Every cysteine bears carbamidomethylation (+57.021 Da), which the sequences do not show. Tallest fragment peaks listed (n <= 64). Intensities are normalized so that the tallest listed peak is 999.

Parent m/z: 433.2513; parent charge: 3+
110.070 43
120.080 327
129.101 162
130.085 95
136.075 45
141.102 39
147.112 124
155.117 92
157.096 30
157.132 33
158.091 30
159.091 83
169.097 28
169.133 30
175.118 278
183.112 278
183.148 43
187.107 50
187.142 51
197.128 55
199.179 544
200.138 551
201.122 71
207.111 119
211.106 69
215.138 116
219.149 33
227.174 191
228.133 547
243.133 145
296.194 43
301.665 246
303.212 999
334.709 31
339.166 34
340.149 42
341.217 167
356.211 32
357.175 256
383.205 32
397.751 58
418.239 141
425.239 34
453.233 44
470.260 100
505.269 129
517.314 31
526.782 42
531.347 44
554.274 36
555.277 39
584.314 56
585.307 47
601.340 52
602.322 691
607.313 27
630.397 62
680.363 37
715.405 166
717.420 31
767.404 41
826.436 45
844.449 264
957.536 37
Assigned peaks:
158.091 y1-NH3
175.118 y1
199.179 a2
200.138 LN-CO internal
215.138 IE-CO internal
227.174 b2
228.133 LN internal
243.133 IE internal
301.665 y5++
303.212 y2
339.166 NIE-H2O internal
341.217 b3
357.175 NIE internal
418.239 y3
470.260 y8-H2O++
505.269 y4
584.314 y5-H2O
602.322 y5
715.405 y6
826.436 y7-H2O
844.449 y7
957.536 y8
Candidate: ILNIEIPSN[Deamidated]KR (0.99)
PTMs: deamidation on N9
Chemical formula: C57H100N16O18
Intensity explained: 68%
Backbone bonds with an ion: 9 of 10
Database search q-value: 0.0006
Neutral mass: 1296.732 Da
Order not shown by the fragments: none

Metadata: Digestion was done with trypsin. Tandem mass spectra were obtained on Orbitrap Exploris 480 by means of HCD fragmentation.